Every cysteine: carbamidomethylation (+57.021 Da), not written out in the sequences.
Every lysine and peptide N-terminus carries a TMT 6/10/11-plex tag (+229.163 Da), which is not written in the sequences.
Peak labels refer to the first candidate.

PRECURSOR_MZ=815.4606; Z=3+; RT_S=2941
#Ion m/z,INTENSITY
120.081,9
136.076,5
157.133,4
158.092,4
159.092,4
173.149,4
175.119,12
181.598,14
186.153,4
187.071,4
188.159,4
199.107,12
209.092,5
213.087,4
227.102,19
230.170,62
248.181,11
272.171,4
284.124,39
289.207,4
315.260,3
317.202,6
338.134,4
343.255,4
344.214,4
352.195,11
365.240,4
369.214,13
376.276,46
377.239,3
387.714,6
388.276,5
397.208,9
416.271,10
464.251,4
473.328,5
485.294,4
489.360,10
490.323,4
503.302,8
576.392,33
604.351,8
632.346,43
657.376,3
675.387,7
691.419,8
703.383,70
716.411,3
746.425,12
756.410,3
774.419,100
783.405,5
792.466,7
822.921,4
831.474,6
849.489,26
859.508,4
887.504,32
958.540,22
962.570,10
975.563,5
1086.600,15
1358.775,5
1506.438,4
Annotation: y1 +K at 376.276; y2 +L at 489.360; y3 +S at 576.392; y4 +D at 691.419; y5 +T at 792.466; y6 +G at 849.489; y7 +L at 962.570; y11 at 1358.775; b1 +S at 317.202; b2 +V at 416.271; b3 +S at 503.302; b4 +E at 632.346; b5 +A at 703.383; b6 +A at 774.419; b7 +L at 887.504; b8 +A at 958.540; b9 +Q at 1086.600; y6-H2O at 831.474; b3-H2O at 485.294; b6-H2O at 756.410; a1 at 289.207; a2 at 388.276; a4 at 604.351; a5 at 675.387; a6 at 746.425; a7 at 859.508; int EG at 187.071; int PE-CO at 199.107; int PE-H2O at 209.092; int PE at 227.102; int PEG at 284.124; int PEGL at 397.208; tag ion at 230.170
Candidates:
1. SVSEAALAQPEGLLGTDSLK (prob. 99%)
PTMs: only the fixed ones; Elemental formula: C101[13C]8H184N24[15N]2O36; Theoretical neutral mass: 2443.3576 Da; Explained intensity: 79%; Protein match: Hormone-sensitive lipase (Lipe, P15304); Residues: 863-882; Protein's organism: Rattus norvegicus; Neutral mass: 2443.360 Da; Residues the ladder does not order: P10-L13

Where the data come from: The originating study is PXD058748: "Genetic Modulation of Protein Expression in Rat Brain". Biological source: Rattus norvegicus. Sample conditions: material: whole brain. For digestion, trypsin was used. The spectra come from Orbitrap Fusion, and fragmentation was by HCD.